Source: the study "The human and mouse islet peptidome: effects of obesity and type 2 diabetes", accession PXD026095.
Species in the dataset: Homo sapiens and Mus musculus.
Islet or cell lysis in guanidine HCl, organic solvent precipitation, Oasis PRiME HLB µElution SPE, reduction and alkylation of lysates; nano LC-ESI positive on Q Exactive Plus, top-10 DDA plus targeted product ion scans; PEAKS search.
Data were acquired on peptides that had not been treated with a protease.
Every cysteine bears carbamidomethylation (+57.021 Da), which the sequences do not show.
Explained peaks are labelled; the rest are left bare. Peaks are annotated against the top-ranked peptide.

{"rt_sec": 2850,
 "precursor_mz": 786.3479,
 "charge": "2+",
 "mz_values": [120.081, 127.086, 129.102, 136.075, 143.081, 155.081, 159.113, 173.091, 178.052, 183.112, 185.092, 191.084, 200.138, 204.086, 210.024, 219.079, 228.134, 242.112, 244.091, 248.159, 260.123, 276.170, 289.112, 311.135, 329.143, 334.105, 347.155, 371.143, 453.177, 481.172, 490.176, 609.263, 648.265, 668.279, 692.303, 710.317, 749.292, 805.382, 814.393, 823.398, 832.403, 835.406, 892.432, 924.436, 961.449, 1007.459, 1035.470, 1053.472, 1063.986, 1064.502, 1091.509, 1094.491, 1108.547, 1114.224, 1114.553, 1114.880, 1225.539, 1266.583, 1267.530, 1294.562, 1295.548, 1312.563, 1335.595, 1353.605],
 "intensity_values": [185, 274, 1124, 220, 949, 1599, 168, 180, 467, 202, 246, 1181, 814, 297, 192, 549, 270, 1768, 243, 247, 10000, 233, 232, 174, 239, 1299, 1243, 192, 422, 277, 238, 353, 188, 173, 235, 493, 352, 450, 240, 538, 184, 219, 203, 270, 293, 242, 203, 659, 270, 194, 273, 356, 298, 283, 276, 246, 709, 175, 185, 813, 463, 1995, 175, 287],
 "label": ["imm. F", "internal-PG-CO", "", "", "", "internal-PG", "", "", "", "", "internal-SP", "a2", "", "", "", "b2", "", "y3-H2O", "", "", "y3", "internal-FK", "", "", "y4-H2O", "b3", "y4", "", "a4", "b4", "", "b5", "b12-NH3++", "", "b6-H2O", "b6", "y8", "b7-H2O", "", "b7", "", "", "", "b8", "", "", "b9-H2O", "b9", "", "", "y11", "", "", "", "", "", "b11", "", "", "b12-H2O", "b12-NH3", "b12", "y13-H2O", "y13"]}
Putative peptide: SMDFKTLTEGDSPGS - 99%
Mods: none
Formula: C65H102N16O27S
Mass error: -0.5 ppm
Species: Homo sapiens